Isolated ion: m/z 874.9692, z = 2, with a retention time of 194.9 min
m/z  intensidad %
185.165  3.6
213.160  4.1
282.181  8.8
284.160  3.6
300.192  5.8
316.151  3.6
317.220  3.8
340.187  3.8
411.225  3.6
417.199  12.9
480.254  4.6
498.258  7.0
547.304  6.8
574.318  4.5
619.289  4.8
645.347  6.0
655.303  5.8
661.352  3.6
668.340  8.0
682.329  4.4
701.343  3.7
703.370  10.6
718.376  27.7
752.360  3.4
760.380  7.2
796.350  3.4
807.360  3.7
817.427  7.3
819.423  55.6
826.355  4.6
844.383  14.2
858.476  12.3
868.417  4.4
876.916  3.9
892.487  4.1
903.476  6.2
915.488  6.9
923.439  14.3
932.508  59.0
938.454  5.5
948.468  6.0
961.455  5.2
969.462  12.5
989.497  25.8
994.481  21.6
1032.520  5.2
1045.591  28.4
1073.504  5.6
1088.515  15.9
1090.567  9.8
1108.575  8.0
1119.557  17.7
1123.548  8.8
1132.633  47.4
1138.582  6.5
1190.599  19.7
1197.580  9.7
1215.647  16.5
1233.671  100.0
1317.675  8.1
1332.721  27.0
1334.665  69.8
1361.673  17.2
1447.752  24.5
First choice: TSIDVTSLLTGNTEGIK
How sure: 0.99
Other possibilities: n/a
PTMs: none; Error: +2.0 ppm; Matched intensity: 48%; Bonds covered: 11 of 16; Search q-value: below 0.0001; Observed mass: 1747.924 Da; Order not shown by the fragments: T1-I3, T13-E14, G15-K17
Assignments:
  317.220 y3 +GIK
  547.304 y5 +TE
  661.352 y6 +N
  718.376 y7 +G
  819.423 y8 +T
  932.508 y9 +L
  1045.591 y10 +L
  1132.633 y11 +S
  1233.671 y12 +T
  1447.752 y14 +DV
  417.199 b4
  817.427 b8
  300.192 y3-NH3
  701.343 y7-NH3
  915.488 y9-NH3
  1215.647 y12-H2O
  284.160 b3-H2O
  498.258 b5-H2O
  316.151 int. SID

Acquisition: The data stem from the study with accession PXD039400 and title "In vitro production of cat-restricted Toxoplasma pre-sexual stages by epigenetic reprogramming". The study's record names Homo sapiens and Toxoplasma gondii RH. Recorded for this sample: strain: RH AP2XII-1 mAID / AP2XI-2 mAID; material: infected human foreskin fibroblast cells; genotype: AP2XII-1 and AP2XI-2 conditional double knockdown (auxin-inducible degron); treatment: indole-3-acetic acid (AP2 depletion); time: 48 h; medium: DMEM with 10% fetal bovine serum. Proteins were subjected to digestion with trypsin. Instrument for these spectra: Q Exactive HF.